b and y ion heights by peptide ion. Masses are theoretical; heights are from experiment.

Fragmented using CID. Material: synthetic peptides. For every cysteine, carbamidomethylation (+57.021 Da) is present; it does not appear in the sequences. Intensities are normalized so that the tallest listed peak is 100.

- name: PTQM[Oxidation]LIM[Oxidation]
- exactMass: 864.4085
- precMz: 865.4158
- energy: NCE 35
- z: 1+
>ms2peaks
(279.137 | 1) [y2]
(327.166 | 8) [b3]
(392.221 | 1) [y3]
(474.202 | 16) [b4]
(539.257 | 7) [y4]
(587.286 | 46) [b5]
(667.315 | 6) [y5]
(700.370 | 100) [b6]
(768.363 | 1) [y6]
$$$$

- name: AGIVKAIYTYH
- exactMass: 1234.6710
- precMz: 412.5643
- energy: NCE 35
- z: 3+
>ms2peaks
(129.066 | 5) [b2]
(156.077 | 3) [y1]
(210.598 | 1) [y3 2+]
(242.150 | 6) [b3]
(292.129 | 15) [y4 2+]
(319.140 | 3) [y2]
(327.221 | 6) [b7 2+]
(341.218 | 4) [b4]
(348.671 | 2) [y5 2+]
(384.190 | 4) [y6 2+]
(420.188 | 8) [y3]
(448.237 | 10) [y7 2+]
(469.313 | 1) [b5]
(497.771 | 48) [y8 2+]
(540.350 | 6) [b6]
(554.313 | 45) [y9 2+]
(583.251 | 100) [y4]
(653.434 | 8) [b7]
(767.372 | 3) [y6]
$$$$

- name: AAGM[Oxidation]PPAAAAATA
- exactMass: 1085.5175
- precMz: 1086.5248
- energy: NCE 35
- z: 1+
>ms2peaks
(612.281 | 6) [b7]
(643.341 | 2) [y8]
(683.318 | 14) [b8]
(740.394 | 100) [y9]
(754.355 | 24) [b9]
(825.392 | 29) [b10]
(887.429 | 4) [y10]
(896.429 | 50) [b11]
(944.451 | 19) [y11]
(997.477 | 43) [b12]
$$$$